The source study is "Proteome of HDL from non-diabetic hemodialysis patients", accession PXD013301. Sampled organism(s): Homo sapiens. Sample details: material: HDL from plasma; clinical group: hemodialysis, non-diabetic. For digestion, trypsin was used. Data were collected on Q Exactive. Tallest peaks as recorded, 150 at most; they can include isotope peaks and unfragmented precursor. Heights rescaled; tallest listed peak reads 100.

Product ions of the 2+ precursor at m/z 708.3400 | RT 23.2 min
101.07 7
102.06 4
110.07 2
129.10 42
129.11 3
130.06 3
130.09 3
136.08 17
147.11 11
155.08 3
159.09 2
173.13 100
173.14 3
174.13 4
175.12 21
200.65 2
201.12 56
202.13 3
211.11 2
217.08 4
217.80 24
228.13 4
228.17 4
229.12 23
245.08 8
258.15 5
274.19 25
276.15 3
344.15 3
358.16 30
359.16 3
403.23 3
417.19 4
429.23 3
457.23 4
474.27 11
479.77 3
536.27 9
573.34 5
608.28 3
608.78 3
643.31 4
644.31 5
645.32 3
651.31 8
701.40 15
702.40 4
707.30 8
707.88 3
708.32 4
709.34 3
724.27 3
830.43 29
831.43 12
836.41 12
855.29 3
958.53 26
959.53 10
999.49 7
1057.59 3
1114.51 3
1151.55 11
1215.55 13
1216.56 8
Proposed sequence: TVTDYGKDLM(+15.99)EK
Certainty: 99%
Mods: oxidation on M10; Calculated mass: 1414.6650 Da; Mass error: +0.3 ppm; Share of listed intensity explained: 51%; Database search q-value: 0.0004; From protein: Apolipoprotein A-II (APOA2, P02652); Position in protein: 40-51; Species: Homo sapiens; Observed mass: 1414.665 Da
Peak assignments: 173.13 = a2, 201.12 = b2, 129.10 = y1-18, 229.12 = internal-DL, 136.08 = imm. Y, 1215.55 = y10, 836.41 = y7, 147.11 = y1, 536.27 = y4, 1216.56 = y10 iso1, 651.31 = y5, 999.49 = y8, 258.15 = y2-18, 417.19 = b4, 217.08 = internal-TD, 102.06 = imm. E, 174.13 = a2 iso1, 1114.51 = y9, 130.09 = y1-17, 276.15 = y2, 608.78 = y10^2+ iso1, 608.28 = y10^2+, 202.13 = b2 iso1